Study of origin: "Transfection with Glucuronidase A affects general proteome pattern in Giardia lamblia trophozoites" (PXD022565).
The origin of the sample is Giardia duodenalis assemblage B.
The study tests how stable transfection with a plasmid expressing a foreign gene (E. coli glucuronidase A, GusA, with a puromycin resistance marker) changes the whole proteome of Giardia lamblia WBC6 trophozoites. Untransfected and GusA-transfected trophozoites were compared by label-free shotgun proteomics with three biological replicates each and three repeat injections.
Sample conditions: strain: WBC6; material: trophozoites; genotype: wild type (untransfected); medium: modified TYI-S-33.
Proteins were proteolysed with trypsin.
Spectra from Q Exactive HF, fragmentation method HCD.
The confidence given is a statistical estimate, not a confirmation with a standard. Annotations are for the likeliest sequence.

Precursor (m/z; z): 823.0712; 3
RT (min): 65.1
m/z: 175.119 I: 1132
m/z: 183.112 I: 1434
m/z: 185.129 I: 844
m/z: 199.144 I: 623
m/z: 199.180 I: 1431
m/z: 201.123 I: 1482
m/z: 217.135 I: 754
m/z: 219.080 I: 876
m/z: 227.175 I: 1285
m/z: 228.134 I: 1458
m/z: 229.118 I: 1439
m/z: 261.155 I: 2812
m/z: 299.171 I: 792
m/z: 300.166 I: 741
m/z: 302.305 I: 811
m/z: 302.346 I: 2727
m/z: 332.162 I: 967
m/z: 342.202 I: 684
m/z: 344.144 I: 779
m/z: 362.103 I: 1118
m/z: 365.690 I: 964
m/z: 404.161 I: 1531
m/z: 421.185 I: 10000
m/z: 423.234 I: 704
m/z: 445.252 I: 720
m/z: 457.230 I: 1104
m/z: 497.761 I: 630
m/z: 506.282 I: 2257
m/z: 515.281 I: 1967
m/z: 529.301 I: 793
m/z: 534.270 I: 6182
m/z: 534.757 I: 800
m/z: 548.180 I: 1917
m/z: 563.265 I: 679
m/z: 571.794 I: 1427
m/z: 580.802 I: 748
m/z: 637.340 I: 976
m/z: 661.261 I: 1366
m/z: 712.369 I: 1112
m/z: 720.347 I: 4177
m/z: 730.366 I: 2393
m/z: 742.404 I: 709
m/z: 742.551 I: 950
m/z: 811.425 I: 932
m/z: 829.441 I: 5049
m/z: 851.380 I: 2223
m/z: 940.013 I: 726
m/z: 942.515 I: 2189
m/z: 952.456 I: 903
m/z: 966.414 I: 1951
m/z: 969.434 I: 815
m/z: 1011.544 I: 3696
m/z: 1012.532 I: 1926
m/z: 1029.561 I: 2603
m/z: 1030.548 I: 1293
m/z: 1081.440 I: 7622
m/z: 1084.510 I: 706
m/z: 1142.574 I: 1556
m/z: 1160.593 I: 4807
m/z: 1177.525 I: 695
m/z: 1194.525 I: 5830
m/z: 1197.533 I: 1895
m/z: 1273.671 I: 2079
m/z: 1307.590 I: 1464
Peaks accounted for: 183.112: int. VT-H2O, 199.180: int. LI-CO, 201.123: int. VT, 219.080: int. SM, 227.175: int. LI, 229.118: int. ID, 261.155: y2, 332.162: int. ISM, 342.202: int. LID, 344.144: int. IDD, 362.103: int. DDM, 365.690: b7 2+, 404.161: y3-NH3, 421.185: y3, 457.230: int. LIDD, 506.282: b10-H2O 2+, 515.281: b10 2+, 529.301: b5, 534.270: y4, 548.180: int. DDMW, 571.794: b11-H2O 2+, 580.802: b11 2+, 637.340: b12 2+, 712.369: b7-H2O, 720.347: y5, 730.366: b7, 742.404: b14-H2O 2+, 811.425: b8-H2O, 829.441: b8, 851.380: y6, 942.515: b9, 966.414: y7, 1011.544: b10-H2O, 1012.532: b10-NH3, 1029.561: b10, 1081.440: y8, 1142.574: b11-H2O, 1160.593: b11, 1194.525: y9, 1273.671: b12, 1307.590: y10
Call: KVTEANSVISMLIDDMWIC[Carbamidomethyl]NK
Estimated confidence: high
Other candidates: n/a
PTMs: carbamidomethylation on C19
Mass error: -1.6 ppm
Share of listed intensity explained: 81%
Bonds covered: 14 of 20
Taxon: Giardia duodenalis
Precursor neutral mass: 2466.192 Da